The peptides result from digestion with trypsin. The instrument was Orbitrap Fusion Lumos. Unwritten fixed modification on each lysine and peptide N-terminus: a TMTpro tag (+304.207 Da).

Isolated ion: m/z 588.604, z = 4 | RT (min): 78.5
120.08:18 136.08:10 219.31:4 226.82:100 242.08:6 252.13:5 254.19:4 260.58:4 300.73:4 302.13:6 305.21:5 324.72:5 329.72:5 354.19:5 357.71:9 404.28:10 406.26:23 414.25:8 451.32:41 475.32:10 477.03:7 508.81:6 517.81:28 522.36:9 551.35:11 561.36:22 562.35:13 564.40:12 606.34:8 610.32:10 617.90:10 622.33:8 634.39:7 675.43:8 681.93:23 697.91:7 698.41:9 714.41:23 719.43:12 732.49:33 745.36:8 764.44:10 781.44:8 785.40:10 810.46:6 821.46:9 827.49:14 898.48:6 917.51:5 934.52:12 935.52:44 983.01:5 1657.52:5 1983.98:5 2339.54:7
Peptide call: TPPGGLLQSVDLHPAIK, probability 0.90
Observed mass: 2350.387 Da | Residues whose order the peaks leave open: P2-G5, L7-H13, P14-A15
Marked peaks:
| m/z | ion |
|---|---|
| 451.32 | y1 |
| 732.49 | y4 |
| 406.26 | b1 |
| 714.41 | b5 |
| 827.49 | b6 |
| 564.40 | y2 |
| 475.32 | a2 |
| 698.41 | y10-NH3 2+ M+1 |
| 697.91 | y10-NH3 2+ |
| 810.46 | b13 2+ |
| 302.13 | internal-SVD |
| 252.13 | internal-PPG |
| 305.21 | cleaved tag |